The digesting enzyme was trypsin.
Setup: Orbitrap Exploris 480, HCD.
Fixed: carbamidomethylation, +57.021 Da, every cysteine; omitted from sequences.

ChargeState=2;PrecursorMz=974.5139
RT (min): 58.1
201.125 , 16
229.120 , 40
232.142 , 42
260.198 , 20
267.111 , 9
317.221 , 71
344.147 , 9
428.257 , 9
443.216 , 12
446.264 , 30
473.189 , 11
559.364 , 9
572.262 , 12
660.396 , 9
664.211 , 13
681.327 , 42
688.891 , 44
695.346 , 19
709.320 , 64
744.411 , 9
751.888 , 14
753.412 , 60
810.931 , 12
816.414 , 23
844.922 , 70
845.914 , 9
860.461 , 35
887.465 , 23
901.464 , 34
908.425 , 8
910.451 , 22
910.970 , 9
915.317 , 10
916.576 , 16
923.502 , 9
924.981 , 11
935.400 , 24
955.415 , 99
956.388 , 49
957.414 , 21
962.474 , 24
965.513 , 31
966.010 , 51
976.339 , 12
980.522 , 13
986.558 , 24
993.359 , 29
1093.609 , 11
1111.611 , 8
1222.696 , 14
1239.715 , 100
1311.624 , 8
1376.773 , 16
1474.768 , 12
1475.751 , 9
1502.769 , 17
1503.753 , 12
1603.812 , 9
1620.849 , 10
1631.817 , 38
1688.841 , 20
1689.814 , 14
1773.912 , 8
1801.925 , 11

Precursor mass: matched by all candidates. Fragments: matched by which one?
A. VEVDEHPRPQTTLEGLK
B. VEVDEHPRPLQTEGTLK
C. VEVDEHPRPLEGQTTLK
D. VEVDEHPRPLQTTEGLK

VEVDEHPRPQTTLEGLK, option A.

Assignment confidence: 99%
Identified fragments: [(260.198, "y2"), (317.221, "y3"), (446.264, "y4"), (660.396, "y6"), (986.558, "y9"), (1239.715, "y11"), (1376.773, "y12"), (688.891, "y12²⁺"), (753.412, "y13²⁺"), (1620.849, "y14"), (810.931, "y14²⁺"), (860.461, "y15²⁺"), (924.981, "y16²⁺"), (229.120, "b2"), (443.216, "b4"), (572.262, "b5"), (709.320, "b6"), (962.474, "b8"), (695.346, "b12²⁺"), (1502.769, "b13"), (751.888, "b13²⁺"), (1631.817, "b14"), (816.414, "b14²⁺"), (1688.841, "b15"), (844.922, "b15²⁺"), (1801.925, "b16"), (901.464, "b16²⁺"), (428.257, "y4-H2O"), (1222.696, "y11-NH3"), (1603.812, "y14-NH3"), (201.125, "a2"), (681.327, "a6"), (1474.768, "a13"), (965.513, "precursor-H2O²⁺"), (966.010, "precursor-NH3²⁺"), (267.111, "int(EH)"), (344.147, "int(EVD)"), (473.189, "int(EVDE)")]